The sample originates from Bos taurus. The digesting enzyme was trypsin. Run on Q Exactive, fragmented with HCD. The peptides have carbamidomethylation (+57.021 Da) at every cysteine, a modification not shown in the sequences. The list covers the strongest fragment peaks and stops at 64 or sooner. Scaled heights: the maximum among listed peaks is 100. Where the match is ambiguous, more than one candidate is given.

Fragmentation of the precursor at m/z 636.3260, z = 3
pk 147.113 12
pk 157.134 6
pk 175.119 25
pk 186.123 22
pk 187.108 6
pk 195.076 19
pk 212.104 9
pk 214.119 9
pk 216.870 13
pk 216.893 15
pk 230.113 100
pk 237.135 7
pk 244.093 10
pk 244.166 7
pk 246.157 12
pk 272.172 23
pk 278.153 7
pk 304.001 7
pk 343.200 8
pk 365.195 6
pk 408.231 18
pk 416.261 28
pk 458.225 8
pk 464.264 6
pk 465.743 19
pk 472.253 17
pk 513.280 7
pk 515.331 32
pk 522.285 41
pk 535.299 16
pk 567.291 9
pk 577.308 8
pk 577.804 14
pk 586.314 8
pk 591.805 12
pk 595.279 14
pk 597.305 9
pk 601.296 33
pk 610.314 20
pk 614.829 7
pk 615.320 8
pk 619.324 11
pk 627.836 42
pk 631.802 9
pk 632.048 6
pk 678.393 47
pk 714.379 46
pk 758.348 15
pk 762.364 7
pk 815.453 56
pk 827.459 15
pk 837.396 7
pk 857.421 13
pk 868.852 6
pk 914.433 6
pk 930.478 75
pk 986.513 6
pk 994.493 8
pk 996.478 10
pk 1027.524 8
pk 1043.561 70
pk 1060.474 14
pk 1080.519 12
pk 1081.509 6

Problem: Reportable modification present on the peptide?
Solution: Negative.

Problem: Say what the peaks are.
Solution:
175.12	y1 +R
272.17	y2 +P
472.25	y4 +AE
601.30	y5 +E
714.38	y6 +L
827.46	y7 +L
237.14	b2 +VH
365.20	b3 +Q
464.26	b4 +V
535.30	b5 +A
1080.52	b10
597.31	b11 2+ +L

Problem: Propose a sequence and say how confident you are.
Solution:
1. VHQVASSQDQLLEAEPR: 99%

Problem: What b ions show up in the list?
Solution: b2, b3, b4, b5, b10 and b11.

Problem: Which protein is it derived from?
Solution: eEF1A lysine and N-terminal methyltransferase (METTL13, A5PK19), residues 183 to 199.

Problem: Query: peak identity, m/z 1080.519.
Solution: The peak at m/z 1080.519 belongs to b10, i.e. the first 10 residues (VHQVASSQDQ), charge 1+.